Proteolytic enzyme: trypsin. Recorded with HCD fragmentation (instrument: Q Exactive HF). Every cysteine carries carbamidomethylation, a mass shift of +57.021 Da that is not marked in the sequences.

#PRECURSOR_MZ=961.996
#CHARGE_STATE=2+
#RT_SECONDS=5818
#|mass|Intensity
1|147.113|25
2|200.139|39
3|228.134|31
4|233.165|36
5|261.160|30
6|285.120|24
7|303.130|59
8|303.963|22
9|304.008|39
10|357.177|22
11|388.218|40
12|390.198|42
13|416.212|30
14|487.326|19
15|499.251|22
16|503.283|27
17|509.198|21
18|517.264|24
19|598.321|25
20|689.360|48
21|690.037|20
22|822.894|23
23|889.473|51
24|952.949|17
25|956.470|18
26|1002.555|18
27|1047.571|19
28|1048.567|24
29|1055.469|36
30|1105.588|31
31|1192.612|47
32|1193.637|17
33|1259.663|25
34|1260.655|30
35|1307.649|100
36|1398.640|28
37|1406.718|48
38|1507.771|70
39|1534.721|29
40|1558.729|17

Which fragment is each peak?
y1 147.113
y5 487.326
y10 1048.567
y11 1105.588
y12 1192.612
y13 1307.649
y14 1406.718
y15 1507.771
b3 303.130
b4 416.212
b5 517.264
b3-H2O 285.120
b5-H2O 499.251
b6-H2O 598.321
a4 388.218
int(NI-CO) 200.139
int(NI) 228.134
int(ELGG) 357.177

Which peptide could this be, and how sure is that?
STNITVDSGGFDELGGLLK
Est. probability: 0.90

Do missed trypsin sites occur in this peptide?
None present.